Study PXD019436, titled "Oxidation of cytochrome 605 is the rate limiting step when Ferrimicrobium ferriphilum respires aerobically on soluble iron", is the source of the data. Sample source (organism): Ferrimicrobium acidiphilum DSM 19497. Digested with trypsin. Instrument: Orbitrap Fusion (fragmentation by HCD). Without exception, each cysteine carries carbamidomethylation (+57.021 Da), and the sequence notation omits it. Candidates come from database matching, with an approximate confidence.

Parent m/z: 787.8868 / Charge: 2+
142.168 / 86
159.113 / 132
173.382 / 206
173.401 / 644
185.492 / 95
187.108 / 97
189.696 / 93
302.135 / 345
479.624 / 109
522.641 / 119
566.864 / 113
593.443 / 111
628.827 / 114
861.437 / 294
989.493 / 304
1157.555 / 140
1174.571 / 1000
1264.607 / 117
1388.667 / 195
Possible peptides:
#1 SVDVGQQEDLTEVR | 90%
Modified residues: none; Backbone bonds with an ion: 5 of 13; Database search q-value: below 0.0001; Protein: Argininosuccinate synthase (argG, A0A0D8FSV4); Species: Ferrimicrobium acidiphilum; Cleavage: one end was not made by the enzyme
Peak labels: a2 at 159.113, b2 at 187.108, b3 at 302.135, y7 at 861.437, y8 at 989.493, y10-NH3 at 1157.555, y10 at 1174.571, y12 at 1388.667